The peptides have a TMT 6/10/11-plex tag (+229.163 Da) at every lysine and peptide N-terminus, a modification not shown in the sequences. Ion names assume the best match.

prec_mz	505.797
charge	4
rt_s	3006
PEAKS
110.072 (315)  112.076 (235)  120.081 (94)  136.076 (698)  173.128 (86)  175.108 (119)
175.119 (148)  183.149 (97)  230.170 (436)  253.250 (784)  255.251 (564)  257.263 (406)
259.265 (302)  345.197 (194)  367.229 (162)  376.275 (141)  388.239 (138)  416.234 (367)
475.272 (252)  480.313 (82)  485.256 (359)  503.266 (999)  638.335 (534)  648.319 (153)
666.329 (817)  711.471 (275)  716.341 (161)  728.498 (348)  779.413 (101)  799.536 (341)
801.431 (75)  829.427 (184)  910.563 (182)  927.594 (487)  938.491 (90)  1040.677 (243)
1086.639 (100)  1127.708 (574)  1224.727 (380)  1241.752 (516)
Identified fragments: 136.076 (imm. Y) | 175.119 (y1) | 230.170 (whole tag) | 345.197 (b1) | 388.239 (a2) | 416.234 (b2) | 475.272 (a3) | 485.256 (b3-H2O) | 503.266 (b3) | 638.335 (a4) | 648.319 (b4-H2O) | 666.329 (b4) | 711.471 (y4-NH3) | 728.498 (y4) | 779.413 (b5) | 799.536 (y5) | 910.563 (y6-NH3) | 927.594 (y6) | 1040.677 (y7) | 1127.708 (y8) | 1224.727 (y9-NH3) | 1241.752 (y9)
Leading candidate: DASYLNSLQAPVKR
P(correct): 0.99
Also possible: n/a
PTMs: only the fixed ones
Molecular formula: C84[13C]8H152N22[15N]2O26
Theoretical neutral mass: 2019.1519 Da
Cleavages seen: 11 of 13
Protein: dihydropyrimidinase (KIW84_020585, A0A9D4Y6S0)
Stretches of unproven order: P11-K13

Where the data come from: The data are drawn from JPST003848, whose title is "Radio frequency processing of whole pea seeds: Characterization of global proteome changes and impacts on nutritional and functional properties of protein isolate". The sample was taken from Lathyrus oleraceus subsp. oleraceus. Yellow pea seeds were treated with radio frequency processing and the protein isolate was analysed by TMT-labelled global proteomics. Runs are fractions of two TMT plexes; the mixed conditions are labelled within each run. Sample conditions: material: seed protein isolate. Digestion was done with trypsin. Run on Q Exactive.